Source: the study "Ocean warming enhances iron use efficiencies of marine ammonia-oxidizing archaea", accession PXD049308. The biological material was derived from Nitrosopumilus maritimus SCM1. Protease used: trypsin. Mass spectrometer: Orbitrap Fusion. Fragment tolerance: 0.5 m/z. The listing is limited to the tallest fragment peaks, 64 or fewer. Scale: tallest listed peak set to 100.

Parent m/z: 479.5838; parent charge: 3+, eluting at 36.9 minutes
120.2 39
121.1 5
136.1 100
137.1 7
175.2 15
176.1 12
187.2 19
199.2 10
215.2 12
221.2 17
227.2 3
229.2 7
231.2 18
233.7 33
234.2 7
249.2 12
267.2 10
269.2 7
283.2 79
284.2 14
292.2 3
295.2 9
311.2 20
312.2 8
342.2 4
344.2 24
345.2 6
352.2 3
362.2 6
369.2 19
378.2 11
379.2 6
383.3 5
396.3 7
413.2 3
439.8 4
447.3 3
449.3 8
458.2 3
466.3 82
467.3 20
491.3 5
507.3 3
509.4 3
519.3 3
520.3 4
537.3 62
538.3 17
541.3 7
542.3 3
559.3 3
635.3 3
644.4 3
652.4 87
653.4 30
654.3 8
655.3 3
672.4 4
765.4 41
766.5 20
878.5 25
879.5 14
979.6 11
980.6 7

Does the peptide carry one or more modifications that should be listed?
No modifications to list.

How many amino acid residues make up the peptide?
It has 12 residues.

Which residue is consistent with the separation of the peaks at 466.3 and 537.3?
Delta = 71.0; match: alanine (A) (residue mass 71.0).

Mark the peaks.
y1 (175.2), y2 (312.2), y3 (369.2), y4 (466.3), y4 2+ (233.7), y5 (537.3), y5 2+ (269.2), y6 (652.4), y7 (765.4), y7 2+ (383.3), y8 (878.5), y8 2+ (439.8), y9 (979.6), b2 (311.2), b3 (458.2), b4 (559.3), b5 (672.4), y2-NH3 (295.2), y3-NH3 (352.2), y4-NH3 (449.3), y5-H2O (519.3), y5-NH3 (520.3), y6-NH3 (635.3), b4-H2O (541.3), a2 (283.2), immonium F (120.2), immonium Y (136.1), y4 M+1 (467.3), y5 M+1 (538.3), y6 M+1 (653.4), y7 M+1 (766.5), y8 M+1 (879.5), y9 M+1 (980.6)

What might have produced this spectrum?
YFFTLIDAPGHR
Conf.: near certain, 99%

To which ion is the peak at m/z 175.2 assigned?
m/z: 175.2 | Ion: y1 | Description: the last residue (R), charge 1+

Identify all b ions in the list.
b2, b3, b4 and b5.

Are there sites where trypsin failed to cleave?
None present.

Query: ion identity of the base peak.
The ion at m/z 136.1 is immonium Y, corresponding to the immonium ion of tyrosine.